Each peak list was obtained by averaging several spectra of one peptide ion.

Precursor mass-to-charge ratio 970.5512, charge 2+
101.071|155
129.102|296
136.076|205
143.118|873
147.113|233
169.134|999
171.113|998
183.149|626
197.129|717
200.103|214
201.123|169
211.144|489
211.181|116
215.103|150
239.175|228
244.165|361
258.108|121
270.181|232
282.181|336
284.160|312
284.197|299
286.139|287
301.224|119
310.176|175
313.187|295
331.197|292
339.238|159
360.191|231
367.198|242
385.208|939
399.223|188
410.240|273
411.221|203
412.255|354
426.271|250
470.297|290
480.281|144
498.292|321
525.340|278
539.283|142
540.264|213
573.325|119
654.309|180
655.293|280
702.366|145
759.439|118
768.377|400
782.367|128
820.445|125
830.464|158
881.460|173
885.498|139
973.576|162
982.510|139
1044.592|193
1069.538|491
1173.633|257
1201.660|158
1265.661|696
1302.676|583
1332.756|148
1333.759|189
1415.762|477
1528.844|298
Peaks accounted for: [(101.071, "immonium Q"), (129.102, "y1-H2O"), (143.118, "a2"), (147.113, "y1"), (171.113, "b2"), (244.165, "y2"), (284.197, "b3"), (313.187, "y3-H2O"), (331.197, "y3"), (412.255, "b4"), (426.271, "int(ALQL)"), (525.340, "b5"), (573.325, "y5"), (702.366, "y6"), (820.445, "y14-NH3++"), (830.464, "y7"), (885.498, "y15++"), (1044.592, "y9"), (1173.633, "y10"), (1302.676, "y11"), (1415.762, "y12"), (1528.844, "y13")]
Shortlist:
  VALQLIEETLKELESPK [0.99]
PTMs: none
Elemental formula: C87H150N20O29
Monoisotopic mass: 1939.0878 Da
Bonds covered: 13 of 16

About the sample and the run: The biological material was derived from Escherichia coli. Fragment ions were generated by HCD.